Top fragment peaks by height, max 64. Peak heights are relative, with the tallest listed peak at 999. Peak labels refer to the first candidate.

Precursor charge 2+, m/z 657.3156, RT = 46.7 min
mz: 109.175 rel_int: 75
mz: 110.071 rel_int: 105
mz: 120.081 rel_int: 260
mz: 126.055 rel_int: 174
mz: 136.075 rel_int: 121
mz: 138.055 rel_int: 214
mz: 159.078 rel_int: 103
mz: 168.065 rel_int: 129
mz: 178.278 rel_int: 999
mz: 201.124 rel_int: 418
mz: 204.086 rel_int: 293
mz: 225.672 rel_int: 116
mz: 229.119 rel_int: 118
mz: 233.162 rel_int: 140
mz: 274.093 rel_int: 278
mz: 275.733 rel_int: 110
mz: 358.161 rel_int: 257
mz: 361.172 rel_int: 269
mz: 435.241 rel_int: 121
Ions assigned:
ion	m/z
y4	361.172
b2	229.119
b3	358.161
y2-H2O	159.078
a2	201.124
imm(F)	120.081
imm(Y)	136.075
Ranked matches:
1. DIEFIYTAPSSA | 75%

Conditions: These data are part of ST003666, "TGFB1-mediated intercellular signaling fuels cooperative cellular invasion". Source species: Homo sapiens. The sample: material: conditioned medium; strain: follower subpopulation. Enzyme used for proteolysis: trypsin. The fragmentation method was HCD, and the measurements were made on Thermo Orbitrap Fusion Lumos Tribrid.